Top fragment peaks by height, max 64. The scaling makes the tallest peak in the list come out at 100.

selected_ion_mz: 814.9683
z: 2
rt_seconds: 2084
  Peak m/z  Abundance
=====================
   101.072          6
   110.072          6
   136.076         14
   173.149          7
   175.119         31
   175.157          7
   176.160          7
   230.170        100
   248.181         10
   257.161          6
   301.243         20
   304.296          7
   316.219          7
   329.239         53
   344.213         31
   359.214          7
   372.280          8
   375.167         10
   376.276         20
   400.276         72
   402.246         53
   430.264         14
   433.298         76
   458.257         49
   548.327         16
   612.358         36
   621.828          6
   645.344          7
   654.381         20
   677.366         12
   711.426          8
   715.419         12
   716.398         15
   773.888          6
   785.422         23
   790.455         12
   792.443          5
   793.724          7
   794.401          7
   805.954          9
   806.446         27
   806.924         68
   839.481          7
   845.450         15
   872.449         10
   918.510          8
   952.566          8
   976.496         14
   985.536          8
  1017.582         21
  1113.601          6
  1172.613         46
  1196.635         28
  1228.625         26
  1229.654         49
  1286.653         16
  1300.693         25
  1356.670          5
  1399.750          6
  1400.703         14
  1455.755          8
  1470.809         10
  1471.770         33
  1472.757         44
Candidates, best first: {"[TMT6plex]-VAPDVQIEDGK[TMT6plex]": 0.99}
Mods: a TMT 6/10/11-plex tag on the N-terminus and a TMT 6/10/11-plex tag on K11
Formula: C66[13C]8H123N15[15N]2O23
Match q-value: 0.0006
Peptide ends: one end was not made by the enzyme
What each peak is:
  230.170 whole tag
  433.298 y2
  400.276 b2
  329.239 b1
  1229.654 y9
  612.358 b4
  1196.635 b9
  806.446 prec-NH3^2+
  1300.693 y10
  1017.582 y7
  376.276 y1
  301.243 a1
  548.327 y3
  677.366 y4
  790.455 y5
  805.954 prec-H2O^2+
  918.510 y6
  711.426 b5
  952.566 b7
  372.280 a2
  839.481 b6
  101.072 imm Q

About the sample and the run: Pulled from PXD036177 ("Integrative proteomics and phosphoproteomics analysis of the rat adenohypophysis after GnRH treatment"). Sample: Rattus norvegicus. Conditions of this sample: material: adenohypophysis; multiplexed conditions: negative control and GnRH (gonadorelin) treated. Proteolysis: trypsin. Acquisition details: instrument Q Exactive HF, fragmentation HCD.